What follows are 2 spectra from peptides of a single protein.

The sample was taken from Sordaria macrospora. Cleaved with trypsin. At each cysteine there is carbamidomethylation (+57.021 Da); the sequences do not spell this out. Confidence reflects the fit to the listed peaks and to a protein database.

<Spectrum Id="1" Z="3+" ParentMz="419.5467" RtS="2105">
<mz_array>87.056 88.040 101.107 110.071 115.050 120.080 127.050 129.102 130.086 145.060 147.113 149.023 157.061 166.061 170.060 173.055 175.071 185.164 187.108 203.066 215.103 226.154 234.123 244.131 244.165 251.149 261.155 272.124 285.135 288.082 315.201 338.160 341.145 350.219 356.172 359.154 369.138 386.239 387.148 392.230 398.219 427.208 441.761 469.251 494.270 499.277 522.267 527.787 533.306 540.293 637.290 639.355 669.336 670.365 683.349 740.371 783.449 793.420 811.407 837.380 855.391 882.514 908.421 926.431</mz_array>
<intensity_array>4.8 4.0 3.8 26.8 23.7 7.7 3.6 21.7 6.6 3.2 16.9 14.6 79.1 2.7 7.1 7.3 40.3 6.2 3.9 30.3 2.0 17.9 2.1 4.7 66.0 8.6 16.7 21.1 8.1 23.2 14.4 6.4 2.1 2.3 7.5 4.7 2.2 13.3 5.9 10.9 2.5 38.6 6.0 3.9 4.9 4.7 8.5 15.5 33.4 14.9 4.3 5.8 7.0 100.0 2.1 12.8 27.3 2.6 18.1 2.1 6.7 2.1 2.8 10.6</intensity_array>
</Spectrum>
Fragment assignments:
Imm-D 88.040
Imm-K 101.107
Imm-H 110.071
Imm-F 120.080
y1-H2O 129.102
y1-NH3 130.086
internal DG-CO 145.060
y1 147.113
internal DG 173.055
a2 175.071
internal N(deam)V-CO 187.108
b2 203.066
internal N(deam)V 215.103
y2-H2O 226.154
y2 244.165
internal IH 251.149
internal GN(deam)V 272.124
internal HF 285.135
internal DGN(deam) 288.082
y3 315.201
internal VIH 350.219
internal HFA 356.172
y4 386.239
internal DGN(deam)V 387.148
y7^2+ 392.230
internal IHF 398.219
internal HFAA 427.208
y8^2+ 441.761
internal IHFA 469.251
y9^2+ 499.277
y10^2+ 527.787
y5 533.306
y6 670.365
y7 783.449
y8 882.514
Matches: {"SDGN(deam)VIHFAAPK": 0.99}

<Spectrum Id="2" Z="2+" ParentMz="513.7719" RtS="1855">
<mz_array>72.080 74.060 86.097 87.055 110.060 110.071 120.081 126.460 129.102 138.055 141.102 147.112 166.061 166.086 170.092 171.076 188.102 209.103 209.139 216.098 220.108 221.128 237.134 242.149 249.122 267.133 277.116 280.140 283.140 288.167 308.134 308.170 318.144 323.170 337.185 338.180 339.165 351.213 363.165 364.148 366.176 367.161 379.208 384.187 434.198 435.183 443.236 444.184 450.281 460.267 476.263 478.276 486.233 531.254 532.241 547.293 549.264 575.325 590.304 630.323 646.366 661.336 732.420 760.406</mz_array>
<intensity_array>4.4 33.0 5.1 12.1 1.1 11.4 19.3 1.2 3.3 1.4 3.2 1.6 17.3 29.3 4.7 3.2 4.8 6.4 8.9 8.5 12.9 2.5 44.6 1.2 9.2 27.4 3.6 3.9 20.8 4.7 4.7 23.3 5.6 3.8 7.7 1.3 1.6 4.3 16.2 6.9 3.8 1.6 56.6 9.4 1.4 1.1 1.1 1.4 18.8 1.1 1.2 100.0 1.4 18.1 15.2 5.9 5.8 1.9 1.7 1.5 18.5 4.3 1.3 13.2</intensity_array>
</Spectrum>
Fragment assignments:
Imm-V 72.080
Imm-T 74.060
Imm-N 87.055
Imm-H 110.071
Imm-F 120.081
y1 166.086
internal NT-CO 188.102
internal HA 209.103
a2 209.139
internal NT 216.098
b2 237.134
internal AAV 242.149
y2-H2O 249.122
y2 267.133
internal HAA 280.140
internal PAN 283.140
b6^2+ 288.167
b3 308.170
a4 351.213
y3-H2O 363.165
y3-NH3 364.148
b4 379.208
internal PANT 384.187
y4-H2O 434.198
y4-NH3 435.183
a5 450.281
b5-H2O 460.267
b5 478.276
y5-H2O 531.254
y5-NH3 532.241
y5 549.264
b6 575.325
y6-H2O 630.323
b7 646.366
b8 760.406
Matches: {"VHAAVPANTF": 0.99}

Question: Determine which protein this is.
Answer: Nascent polypeptide-associated complex subunit beta (SMACR_02877, A0A8S8ZTW5).

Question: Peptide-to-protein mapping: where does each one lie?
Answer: SDGNVIHFAAPK (69-80), VHAAVPANTF (81-90).

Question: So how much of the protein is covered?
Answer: Covered residues: 22/156 (14%).